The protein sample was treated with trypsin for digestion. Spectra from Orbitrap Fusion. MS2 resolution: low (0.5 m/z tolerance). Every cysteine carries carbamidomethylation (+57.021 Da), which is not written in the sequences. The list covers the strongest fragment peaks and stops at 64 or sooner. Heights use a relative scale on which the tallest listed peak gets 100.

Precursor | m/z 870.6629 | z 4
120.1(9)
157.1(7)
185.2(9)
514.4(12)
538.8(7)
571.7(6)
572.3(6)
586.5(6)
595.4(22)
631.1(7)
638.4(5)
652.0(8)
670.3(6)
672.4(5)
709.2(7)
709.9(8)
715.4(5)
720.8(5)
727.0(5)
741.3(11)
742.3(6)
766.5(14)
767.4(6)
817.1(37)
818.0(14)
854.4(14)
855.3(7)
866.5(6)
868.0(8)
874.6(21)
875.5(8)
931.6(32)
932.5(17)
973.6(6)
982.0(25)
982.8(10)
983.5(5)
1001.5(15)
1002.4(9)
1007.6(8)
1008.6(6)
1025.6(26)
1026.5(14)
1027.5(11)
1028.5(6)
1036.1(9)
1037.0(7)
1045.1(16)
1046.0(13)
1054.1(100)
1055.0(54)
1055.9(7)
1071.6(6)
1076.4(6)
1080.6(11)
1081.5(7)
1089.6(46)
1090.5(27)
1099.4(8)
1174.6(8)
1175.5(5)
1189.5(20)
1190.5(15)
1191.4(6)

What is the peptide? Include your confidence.
IASSSSHAIFMGLAGSTNDTNCDDASVQTRPLR
Match probability: 99%

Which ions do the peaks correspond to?
120.1 imm(F); 185.2 b2+; 514.4 y9++; 571.7 y10++; 595.4 b12++; 652.0 b13++; 670.3 b7+; 741.3 b8+; 742.3 b8+ isotope; 766.5 y13++; 817.1 y14++; 854.4 b9+; 855.3 b9+ isotope; 874.6 y15++; 931.6 y16++; 982.0 y17++; 983.5 b10-H2O+; 1001.5 b10+; 1002.4 b10+ isotope; 1025.6 y18++; 1027.5 y9+; 1028.5 y9+ isotope; 1045.1 y19-H2O++; 1054.1 y19++; 1080.6 y20-H2O++; 1089.6 y20++; 1174.6 y22++; 1189.5 b12+; 1190.5 b12+ isotope